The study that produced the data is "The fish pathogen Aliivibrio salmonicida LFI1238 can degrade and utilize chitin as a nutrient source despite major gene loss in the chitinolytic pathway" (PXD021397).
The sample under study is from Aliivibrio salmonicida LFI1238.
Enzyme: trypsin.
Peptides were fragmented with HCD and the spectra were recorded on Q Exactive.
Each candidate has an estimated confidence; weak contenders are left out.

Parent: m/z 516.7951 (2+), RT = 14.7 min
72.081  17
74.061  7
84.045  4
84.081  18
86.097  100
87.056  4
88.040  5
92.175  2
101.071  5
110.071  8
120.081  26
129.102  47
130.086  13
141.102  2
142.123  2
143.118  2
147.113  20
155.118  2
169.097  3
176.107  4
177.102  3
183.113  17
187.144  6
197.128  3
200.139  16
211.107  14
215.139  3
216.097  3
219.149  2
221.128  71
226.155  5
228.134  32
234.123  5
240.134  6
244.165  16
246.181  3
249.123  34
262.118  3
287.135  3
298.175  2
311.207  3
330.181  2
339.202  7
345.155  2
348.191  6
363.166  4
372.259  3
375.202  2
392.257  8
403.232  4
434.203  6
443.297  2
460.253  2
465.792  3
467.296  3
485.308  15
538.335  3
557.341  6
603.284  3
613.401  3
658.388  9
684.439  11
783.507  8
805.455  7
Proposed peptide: LNFTNAKPK, near certain
Mods: none | Monoisotopic mass: 1031.5764 Da | Mass error: -0.7 ppm | Explained intensity: 58%
Fragment annotation:
147.113 y1
244.165 y2
372.259 y3
443.297 y4
557.341 y5
658.388 y6
805.455 y7
403.232 y7^2+
460.253 y8^2+
228.134 b2
375.202 b3
129.102 y1-18
130.086 y1-17
226.155 y2-18
211.107 b2-17
200.139 a2
216.097 internal-TN
234.123 internal-NF-28
262.118 internal-NF
287.135 internal-TNA
345.155 internal-NFT-18
363.166 internal-NFT
434.203 internal-FTNA
74.061 T immonium
84.081 K-17 immonium
86.097 L/I immonium
87.056 N immonium
120.081 F immonium
Probable co-eluting peptide: TFVAKPAAVK (2+), giving y2 246.181, b2 249.123, b3 348.191, y5 485.308, y6 613.401, y7 684.439, y8 783.507